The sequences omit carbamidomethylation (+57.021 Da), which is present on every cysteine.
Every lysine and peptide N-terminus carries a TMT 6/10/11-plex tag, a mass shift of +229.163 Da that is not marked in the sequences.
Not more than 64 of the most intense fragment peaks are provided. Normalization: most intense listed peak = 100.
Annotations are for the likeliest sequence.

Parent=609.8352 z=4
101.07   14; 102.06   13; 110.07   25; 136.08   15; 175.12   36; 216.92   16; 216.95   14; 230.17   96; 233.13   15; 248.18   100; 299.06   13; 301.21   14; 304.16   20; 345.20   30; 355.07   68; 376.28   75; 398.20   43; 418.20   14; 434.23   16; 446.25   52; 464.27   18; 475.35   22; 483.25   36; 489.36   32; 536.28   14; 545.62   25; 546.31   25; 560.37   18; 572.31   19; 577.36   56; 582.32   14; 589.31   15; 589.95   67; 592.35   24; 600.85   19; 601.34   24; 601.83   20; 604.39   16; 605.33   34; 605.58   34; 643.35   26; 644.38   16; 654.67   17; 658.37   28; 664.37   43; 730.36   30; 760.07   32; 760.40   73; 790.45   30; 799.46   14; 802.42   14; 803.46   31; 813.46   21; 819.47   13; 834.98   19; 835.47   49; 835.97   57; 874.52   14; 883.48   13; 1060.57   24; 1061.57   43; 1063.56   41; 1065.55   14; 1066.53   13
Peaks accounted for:
immonium Q: 101.07
immonium E: 102.06
intact tag: 230.17
y1: 376.28
b2: 446.25
y2: 475.35
y11 3+: 546.31
y3: 604.39
precursor-H2O 4+: 605.33
precursor-NH3 4+: 605.58
y14 3+: 664.37
y12 2+: 883.48
y15 2+: 1060.57
Proposed peptide: SEPQESEAKPAPTEVK plus a sodium ion in place of a proton (+21.982 Da), site not determined
Posterior probability: 0.35
Alternatives: none of these, probability 0.65

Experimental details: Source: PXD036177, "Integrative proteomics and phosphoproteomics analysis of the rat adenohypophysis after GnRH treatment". The specimen is from Rattus norvegicus. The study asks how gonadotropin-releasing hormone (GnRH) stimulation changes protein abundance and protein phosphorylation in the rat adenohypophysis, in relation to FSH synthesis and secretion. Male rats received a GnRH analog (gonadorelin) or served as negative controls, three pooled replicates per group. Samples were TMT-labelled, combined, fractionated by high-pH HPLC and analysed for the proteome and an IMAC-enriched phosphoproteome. Sample conditions: material: adenohypophysis; multiplexed conditions: negative control and GnRH (gonadorelin) treated. Protease: trypsin. Instrument and fragmentation method: Q Exactive HF, HCD.